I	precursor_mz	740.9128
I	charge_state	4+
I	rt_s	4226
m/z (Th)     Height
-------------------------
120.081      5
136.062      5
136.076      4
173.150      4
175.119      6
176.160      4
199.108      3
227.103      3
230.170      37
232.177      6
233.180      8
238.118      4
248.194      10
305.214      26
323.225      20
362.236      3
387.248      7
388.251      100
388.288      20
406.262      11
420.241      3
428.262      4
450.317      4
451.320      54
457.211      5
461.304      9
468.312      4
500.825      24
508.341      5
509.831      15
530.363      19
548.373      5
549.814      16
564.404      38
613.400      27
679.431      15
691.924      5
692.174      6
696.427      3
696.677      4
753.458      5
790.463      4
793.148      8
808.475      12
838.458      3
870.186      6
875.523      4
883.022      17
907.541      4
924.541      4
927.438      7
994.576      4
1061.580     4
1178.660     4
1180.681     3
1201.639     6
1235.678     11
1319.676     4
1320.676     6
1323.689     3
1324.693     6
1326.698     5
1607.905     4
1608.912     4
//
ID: (tmtpro)-T(ph)PK(tmtpro)T(ph)PK(tmtpro)GPSSVEDIK(tmtpro) (prob. 99%)
Theoretical neutral mass: 2959.6179 Da | Precursor mass error: +1.4 ppm | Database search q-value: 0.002 | From protein: Nucleophosmin (Npm1, Q61937)
Fragment assignments: 451.32 is y1 | 564.40 is y2 | 305.21 is cleaved tag | 883.02 is y11 2+ | 549.81 is b4-H3PO4 2+ | 679.43 is y3 | 808.48 is y4 | 1235.68 is y9 | 994.58 is y6 | 790.46 is y4-H2O | 924.54 is y12-H3PO4 2+ | 907.54 is y5 | 1178.66 is y8 | 1180.68 is y13-H2O 2+

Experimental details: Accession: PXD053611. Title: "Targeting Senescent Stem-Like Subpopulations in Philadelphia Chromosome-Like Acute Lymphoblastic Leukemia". Organism: Mus musculus. The sample: run type: fraction series; material: leukemia cells from xenograft; health: CRLF2-rearranged Ph-like B-cell acute lymphoblastic leukemia; treatment: ruxolitinib in vivo; extract: TiO2 phosphopeptide enrichment; mixed channels: ruxolitinib 0, 3, 7, 28, 56 days in two xenograft models; fraction: 16. Protease: trypsin. Spectra were recorded on Q Exactive HF using HCD fragmentation.